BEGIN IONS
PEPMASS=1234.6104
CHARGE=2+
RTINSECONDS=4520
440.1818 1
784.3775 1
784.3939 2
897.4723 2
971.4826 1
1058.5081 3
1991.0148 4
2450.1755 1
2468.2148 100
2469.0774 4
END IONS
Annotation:
971.4826 → y9
1058.5081 → y10 +S
784.3775 → b8
897.4723 → b9 +L
440.1818 → b5-NH3
2468.2148 → parent
Peptide call: GEGNVVIDLSDPTLSPDIQEQGGK, possible, 60%
Precursor neutral mass: 2467.206 Da

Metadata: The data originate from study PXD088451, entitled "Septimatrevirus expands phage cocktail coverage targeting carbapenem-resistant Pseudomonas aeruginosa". Digestion was done with trypsin. Acquisition instrument: timsTOF HT.